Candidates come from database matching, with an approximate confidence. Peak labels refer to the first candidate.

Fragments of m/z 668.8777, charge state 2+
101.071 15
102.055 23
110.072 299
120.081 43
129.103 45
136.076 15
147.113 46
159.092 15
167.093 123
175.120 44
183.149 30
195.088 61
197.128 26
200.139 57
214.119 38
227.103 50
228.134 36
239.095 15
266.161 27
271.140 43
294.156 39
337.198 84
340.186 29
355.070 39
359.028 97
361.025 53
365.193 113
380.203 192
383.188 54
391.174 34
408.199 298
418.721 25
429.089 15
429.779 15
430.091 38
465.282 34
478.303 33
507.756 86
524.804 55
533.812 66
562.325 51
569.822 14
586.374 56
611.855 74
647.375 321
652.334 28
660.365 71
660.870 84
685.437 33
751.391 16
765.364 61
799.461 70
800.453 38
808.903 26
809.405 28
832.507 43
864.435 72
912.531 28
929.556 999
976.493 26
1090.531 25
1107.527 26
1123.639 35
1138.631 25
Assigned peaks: {"175.120": "y1", "586.374": "y5", "685.437": "y6", "832.507": "y7", "929.556": "y8", "465.282": "y8^2+", "533.812": "y9^2+", "1123.639": "y10", "562.325": "y10^2+", "611.855": "y11^2+", "214.119": "b2", "271.140": "b3", "408.199": "b4", "751.391": "b7", "912.531": "y8-NH3", "380.203": "a4", "660.365": "precursor-NH3^2+", "167.093": "internal GH-CO", "195.088": "internal GH", "294.156": "internal VGH", "101.071": "immonium Q", "110.072": "immonium H", "120.081": "immonium F", "660.870": "precursor-NH3^2+ iso1"}
Call: [+43.0058]-AVGHPFVIQLGR
How sure: confident
Modified residues: carbamylation on the N-terminus | Calculated mass: 1335.7412 Da | Cleavages seen: 8 of 11 | Precursor neutral mass: 1335.741 Da

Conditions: Species: Homo sapiens. Sample conditions: strain: U2OS; treatment: hydroxyurea; time: 2 h; extract: His10-SUMO-2 conjugate purification (denaturing). Proteins were cut into peptides with trypsin. Fragmentation type: HCD.